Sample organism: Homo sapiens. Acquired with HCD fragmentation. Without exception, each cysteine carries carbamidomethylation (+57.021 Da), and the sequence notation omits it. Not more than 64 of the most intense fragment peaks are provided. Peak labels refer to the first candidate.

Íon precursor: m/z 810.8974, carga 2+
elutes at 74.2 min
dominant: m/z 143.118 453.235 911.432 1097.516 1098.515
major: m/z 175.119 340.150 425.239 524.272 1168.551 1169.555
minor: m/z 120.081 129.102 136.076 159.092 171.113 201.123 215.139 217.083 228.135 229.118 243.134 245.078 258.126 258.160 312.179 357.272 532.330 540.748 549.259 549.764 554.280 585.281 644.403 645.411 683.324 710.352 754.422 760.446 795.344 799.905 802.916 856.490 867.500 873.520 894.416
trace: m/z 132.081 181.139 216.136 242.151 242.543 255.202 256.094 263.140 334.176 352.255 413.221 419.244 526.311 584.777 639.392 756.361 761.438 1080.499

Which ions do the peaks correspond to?
175.119 (y1 +R), 312.179 (y2 +H), 554.280 (y4 +NQ), 683.324 (y5 +E), 911.432 (y7 +VE), 1097.516 (y8 +W), 549.259 (y8++), 1168.551 (y9 +A), 584.777 (y9++), 340.150 (b3 +[Gln->pyro-Glu]-QDL), 453.235 (b4 +L), 524.272 (b5 +A), 710.352 (b6 +W), 795.344 (y6-NH3), 540.748 (y8-NH3++), 425.239 (a4), 201.123 (int(DL-CO)), 229.118 (int(DL)), 258.126 (int(AW)), 159.092 (immonium W), 1098.515 (y8 isotope), 1169.555 (y9 isotope)

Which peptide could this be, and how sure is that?
#1 [Gln->pyro-Glu]-QDLLAWVEENQHR, 99%

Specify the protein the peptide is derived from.
Plectin (PLEC, Q15149), residues 663 to 675.